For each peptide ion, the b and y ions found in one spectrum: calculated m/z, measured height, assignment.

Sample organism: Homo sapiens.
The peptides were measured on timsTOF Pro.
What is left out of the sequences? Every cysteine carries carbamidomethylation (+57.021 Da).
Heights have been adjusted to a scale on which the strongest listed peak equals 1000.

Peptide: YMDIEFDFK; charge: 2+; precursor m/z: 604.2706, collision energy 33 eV
1044.471=388 = y8, 913.430=755 = y7
798.403=214 = y6, 685.319=592 = y5
556.277=673 = y4, 410.138=551 = b3
409.208=1000 = y3, 294.181=786 = y2

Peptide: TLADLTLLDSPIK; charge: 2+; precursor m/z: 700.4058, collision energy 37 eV
1298.757=80 = y12, 1185.672=388 = y11
1114.635=201 = y10, 999.608=135 = y9
956.530=111 = b9, 886.524=1000 = y8
785.477=650 = y7, 728.419=209 = b7
672.393=266 = y6, 615.335=155 = b6
559.309=280 = y5, 514.287=209 = b5
444.282=245 = y4, 401.203=561 = b4
357.250=396 = y3, 286.176=231 = b3
215.139=183 = b2

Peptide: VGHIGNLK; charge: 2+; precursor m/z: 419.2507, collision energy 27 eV
738.426=1000 = y7, 691.389=654 = b7
681.404=529 = y6, 578.305=442 = b6
544.345=827 = y5, 431.261=683 = y4

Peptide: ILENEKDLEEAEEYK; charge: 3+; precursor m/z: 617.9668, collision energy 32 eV
1253.590=659 = y10, 1213.595=203 = b10
1125.495=610 = y9, 1084.552=618 = b9
1010.468=301 = y8, 897.384=382 = y7
869.905=675 = y14^2+, 853.394=951 = b14^2+
842.425=569 = b7, 813.362=870 = y13^2+
768.341=837 = y6, 748.841=976 = y12^2+
639.298=626 = y5, 627.298=715 = y10^2+
568.261=537 = y4, 439.219=626 = y3
421.716=1000 = b7^2+, 356.218=854 = b3
310.176=528 = y2

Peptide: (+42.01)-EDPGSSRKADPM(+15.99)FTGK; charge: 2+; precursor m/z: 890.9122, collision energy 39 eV
1166.599=597 = y10, 1010.498=571 = y9
882.403=1000 = y8, 615.226=202 = b6
204.134=782 = y2

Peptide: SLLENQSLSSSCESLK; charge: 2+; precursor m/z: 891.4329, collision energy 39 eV
1468.658=89 = y13, 1339.616=345 = y12
1225.573=416 = y11, 1097.514=726 = y10
1010.482=805 = y9, 972.500=726 = b9
897.398=1000 = y8, 885.468=531 = b8
810.366=425 = y7, 772.384=593 = b7
723.334=805 = y6, 685.352=682 = b6
636.302=637 = y5, 557.293=301 = b5
476.271=540 = y4, 443.250=965 = b4
347.229=920 = y3, 314.207=540 = b3

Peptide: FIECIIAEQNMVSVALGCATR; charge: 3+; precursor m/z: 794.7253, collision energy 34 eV
1061.508=865 = y19^2+, 860.429=889 = y16^2+
847.438=793 = b7, 768.369=683 = y14^2+
703.848=889 = y13^2+, 663.317=1000 = b5
261.160=627 = b2

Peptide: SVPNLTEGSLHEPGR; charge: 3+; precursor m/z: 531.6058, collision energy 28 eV
1135.574=466 = b11, 998.515=689 = b10
655.328=796 = y12^2+, 595.295=1000 = y5
568.291=116 = b11^2+, 491.241=777 = y9^2+
458.236=942 = y4

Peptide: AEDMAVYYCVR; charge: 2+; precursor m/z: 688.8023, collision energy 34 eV
930.450=713 = y7, 859.413=1000 = y6
760.345=684 = y5, 597.281=831 = y4
434.218=390 = y3

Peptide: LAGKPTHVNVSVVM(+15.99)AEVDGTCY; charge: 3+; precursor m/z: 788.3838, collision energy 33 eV
1203.684=806 = b12, 1160.460=365 = y10
1017.584=224 = b10, 1011.520=482 = b20^2+
960.996=612 = b19^2+, 932.485=500 = b18^2+
874.972=906 = b17^2+, 825.438=1000 = b16^2+
760.916=488 = b15^2+, 725.398=612 = b14^2+
714.276=341 = y6, 705.404=465 = b7
651.880=600 = b13^2+, 615.208=488 = y5
602.346=665 = b12^2+, 552.812=629 = b11^2+
500.181=512 = y4, 443.159=553 = y3
342.112=441 = y2